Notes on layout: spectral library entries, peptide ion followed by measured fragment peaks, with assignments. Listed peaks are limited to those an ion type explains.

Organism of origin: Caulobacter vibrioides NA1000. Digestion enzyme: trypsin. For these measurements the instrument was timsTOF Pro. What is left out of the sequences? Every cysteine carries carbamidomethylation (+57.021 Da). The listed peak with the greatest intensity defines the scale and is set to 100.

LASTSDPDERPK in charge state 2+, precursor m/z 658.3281
244.166	5	y_2
272.159	8	b_3
355.196	8	b_4-18
373.207	6	b_4
391.145	14	internal STSD
400.267	11	y_3
472.229	9	y_8^2
529.304	19	y_4
557.260	18	b_6-18
566.264	32	y_10^2
575.276	11	b_6
576.267	8	b_11-18^2
741.388	91	y_6
856.420	13	y_7
943.451	17	y_8
1131.533	21	y_10
1202.565	8	y_11
1315.640	100	precursor
Confidence in the match: 99%

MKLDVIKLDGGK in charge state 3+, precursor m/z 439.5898
261.153	28	y_3
355.212	12	b_3-18
376.183	39	y_4
471.254	10	y_5-18
472.771	11	y_9^2
489.268	69	y_5
520.806	11	y_10-17^2
529.316	48	y_10^2
617.361	100	y_6
730.451	32	y_7
Confidence in the match: 99%